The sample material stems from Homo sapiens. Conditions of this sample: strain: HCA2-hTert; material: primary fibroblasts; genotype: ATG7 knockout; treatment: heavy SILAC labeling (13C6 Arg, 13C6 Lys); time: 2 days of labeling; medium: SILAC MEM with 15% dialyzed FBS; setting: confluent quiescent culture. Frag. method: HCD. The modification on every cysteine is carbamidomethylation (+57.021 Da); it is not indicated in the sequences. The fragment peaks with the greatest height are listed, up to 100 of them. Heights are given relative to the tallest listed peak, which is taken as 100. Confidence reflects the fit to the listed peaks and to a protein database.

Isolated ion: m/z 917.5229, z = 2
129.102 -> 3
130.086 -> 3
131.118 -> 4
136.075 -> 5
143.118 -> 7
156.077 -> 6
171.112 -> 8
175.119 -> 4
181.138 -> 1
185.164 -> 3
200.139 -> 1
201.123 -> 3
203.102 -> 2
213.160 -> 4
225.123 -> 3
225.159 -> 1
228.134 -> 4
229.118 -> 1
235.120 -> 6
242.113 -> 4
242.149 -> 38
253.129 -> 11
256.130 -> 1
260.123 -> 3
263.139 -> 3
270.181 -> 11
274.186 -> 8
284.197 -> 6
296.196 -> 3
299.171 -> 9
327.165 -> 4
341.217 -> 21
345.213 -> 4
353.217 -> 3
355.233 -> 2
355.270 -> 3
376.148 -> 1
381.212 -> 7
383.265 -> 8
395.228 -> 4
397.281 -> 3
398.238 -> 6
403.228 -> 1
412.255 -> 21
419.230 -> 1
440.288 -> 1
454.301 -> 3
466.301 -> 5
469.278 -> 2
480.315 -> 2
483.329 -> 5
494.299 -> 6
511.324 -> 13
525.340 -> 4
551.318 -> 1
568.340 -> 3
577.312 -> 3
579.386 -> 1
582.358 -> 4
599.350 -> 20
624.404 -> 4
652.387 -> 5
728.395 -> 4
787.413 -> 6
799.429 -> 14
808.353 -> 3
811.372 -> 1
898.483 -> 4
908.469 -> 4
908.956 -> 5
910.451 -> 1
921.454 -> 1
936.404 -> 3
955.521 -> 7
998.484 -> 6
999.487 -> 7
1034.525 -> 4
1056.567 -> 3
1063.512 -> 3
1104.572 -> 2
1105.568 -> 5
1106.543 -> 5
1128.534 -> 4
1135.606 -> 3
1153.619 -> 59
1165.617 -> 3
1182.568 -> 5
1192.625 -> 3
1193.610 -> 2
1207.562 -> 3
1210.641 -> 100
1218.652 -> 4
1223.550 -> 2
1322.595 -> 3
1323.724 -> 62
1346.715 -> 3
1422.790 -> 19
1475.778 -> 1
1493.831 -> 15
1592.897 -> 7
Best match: LQVAVLGPTGVAEPVEVR (0.99)
Modifications: none
Formula: C82H140N22O25
Theoretical neutral mass: 1833.0360 Da
Share of listed intensity explained: 72%
Taxon: Homo sapiens
Precursor neutral mass: 1833.031 Da
Order not shown by the fragments: L1-Q2, G10-V11, P14-V15
Matched peaks: 143.118: int VA-CO, 171.112: int VA, 175.119: y1, 185.164: int VL-CO, 200.139: int QV-CO, 201.123: int VE-CO, 213.160: int VL, 225.123: b2-NH3, 228.134: int QV, 229.118: int VE, 242.149: b2, 256.130: int GPT, 270.181: int VAV, 274.186: y2, 284.197: int AVL, 299.171: int QVA, 341.217: b3, 383.265: int VAVL, 395.228: b4-NH3, 398.238: int QVAV, 403.228: y3, 412.255: b4, 483.329: a5, 494.299: b5-NH3, 511.324: b5, 577.312: y11++, 599.350: y5, 624.404: b6, 728.395: y6, 799.429: y7, 955.521: y9, 1056.567: y10, 1135.606: y11-H2O, 1153.619: y11, 1192.625: y12-H2O, 1193.610: y12-NH3, 1210.641: y12, 1323.724: y13, 1422.790: y14, 1493.831: y15, 1592.897: y16